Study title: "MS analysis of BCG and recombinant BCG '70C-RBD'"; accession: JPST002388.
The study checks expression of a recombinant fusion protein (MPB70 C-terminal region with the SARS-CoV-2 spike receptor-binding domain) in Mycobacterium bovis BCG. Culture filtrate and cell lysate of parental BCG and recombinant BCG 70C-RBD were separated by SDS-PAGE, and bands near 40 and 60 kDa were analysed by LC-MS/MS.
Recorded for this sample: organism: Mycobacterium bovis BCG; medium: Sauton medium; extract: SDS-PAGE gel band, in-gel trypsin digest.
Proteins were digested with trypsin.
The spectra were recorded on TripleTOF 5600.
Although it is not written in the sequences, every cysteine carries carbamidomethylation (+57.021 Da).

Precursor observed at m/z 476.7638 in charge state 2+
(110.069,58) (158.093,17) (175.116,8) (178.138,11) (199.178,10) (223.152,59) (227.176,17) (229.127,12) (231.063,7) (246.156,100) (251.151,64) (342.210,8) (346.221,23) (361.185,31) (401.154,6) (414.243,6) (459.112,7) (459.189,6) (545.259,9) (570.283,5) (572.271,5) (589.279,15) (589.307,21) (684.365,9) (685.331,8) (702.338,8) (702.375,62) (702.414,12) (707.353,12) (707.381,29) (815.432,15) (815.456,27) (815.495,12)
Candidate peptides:
1) HLLLDDAR, 99%
Modified residues: none
Monoisotopic mass: 951.5138 Da
Intensity explained: 82%
Backbone bonds with an ion: 6 of 7
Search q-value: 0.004
Annotation: 175.12 y1, 246.16 y2, 361.19 y3, 589.31 y5, 702.38 y6, 815.46 y7, 251.15 b2, 707.38 b6, 158.09 y1-17, 229.13 y2-17, 459.19 y4-17, 572.27 y5-17, 684.37 y6-18, 685.33 y6-17, 346.22 b3-18, 223.15 a2, 199.18 int LL-28, 227.18 int LL, 231.06 int DD, 110.07 immonium H